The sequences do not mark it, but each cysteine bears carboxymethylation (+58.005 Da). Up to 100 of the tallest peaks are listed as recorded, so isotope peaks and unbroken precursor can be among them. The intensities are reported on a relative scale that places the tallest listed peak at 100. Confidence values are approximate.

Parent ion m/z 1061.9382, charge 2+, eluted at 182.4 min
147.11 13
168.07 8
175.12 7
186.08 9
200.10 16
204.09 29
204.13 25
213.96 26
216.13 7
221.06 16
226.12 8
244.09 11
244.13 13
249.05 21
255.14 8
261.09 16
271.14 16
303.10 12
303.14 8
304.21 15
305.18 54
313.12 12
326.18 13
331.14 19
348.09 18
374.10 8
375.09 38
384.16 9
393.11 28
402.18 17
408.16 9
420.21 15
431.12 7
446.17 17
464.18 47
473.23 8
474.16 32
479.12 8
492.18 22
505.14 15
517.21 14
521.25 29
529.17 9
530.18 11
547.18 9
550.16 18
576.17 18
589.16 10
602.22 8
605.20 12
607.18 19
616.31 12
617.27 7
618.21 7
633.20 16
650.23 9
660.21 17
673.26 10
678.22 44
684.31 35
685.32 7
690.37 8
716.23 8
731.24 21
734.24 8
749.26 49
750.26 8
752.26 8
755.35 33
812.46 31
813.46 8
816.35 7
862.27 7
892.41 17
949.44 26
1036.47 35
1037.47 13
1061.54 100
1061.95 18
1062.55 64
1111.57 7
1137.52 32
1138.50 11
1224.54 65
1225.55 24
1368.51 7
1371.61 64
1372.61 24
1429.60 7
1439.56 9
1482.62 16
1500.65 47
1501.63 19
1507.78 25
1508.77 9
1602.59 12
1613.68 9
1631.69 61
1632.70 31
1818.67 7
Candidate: SCSGVMEFSTSGHAYTDTGK (prob. 99%)
PTMs: only the fixed ones
Chemical formula: C87H131N23O35S2
Calculated mass: 2121.8619 Da
Error: -0.0 ppm
Share of listed intensity explained: 51%
Residues whose order the peaks leave open: S1-C2, S3-G4
Identified fragments: 147.11 [y1]; 204.13 [y2]; 305.18 [y3]; 420.21 [y4]; 521.25 [y5]; 684.31 [y6]; 755.35 [y7]; 892.41 [y8]; 949.44 [y9]; 1036.47 [y10]; 1137.52 [y11]; 1224.54 [y12]; 1371.61 [y13]; 1500.65 [y14]; 1631.69 [y15]; 816.35 [y15(2+)]; 249.05 [b2]; 393.11 [b4]; 492.18 [b5]; 752.26 [b7]; 1368.51 [b13]; 1439.56 [b14]; 1602.59 [b15]; 1818.67 [b17]; 1482.62 [y14-H2O]; 1613.68 [y15-H2O]; 375.09 [b4-H2O]; 474.16 [b5-H2O]; 605.20 [b6-H2O]; 734.24 [b7-H2O]; 221.06 [a2]; 464.18 [a5]; 226.12 [SGV-H2O internal]; 244.13 [SGV internal]; 261.09 [ME internal]; 408.16 [MEF internal]; 685.32 [y6+i]; 1037.47 [y10+i]; 1225.55 [y12+i]; 1372.61 [y13+i]; 1632.70 [y15+i]

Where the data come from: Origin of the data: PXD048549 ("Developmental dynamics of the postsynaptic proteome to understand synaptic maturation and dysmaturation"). Species in the dataset: Callithrix jacchus and Mus musculus. Sample conditions: health: normal; time: adult; extract: postsynaptic density fraction. Protease for the digest: trypsin. The peptide ions were fragmented by HCD; the mass spectrometer was Q Exactive HF-X.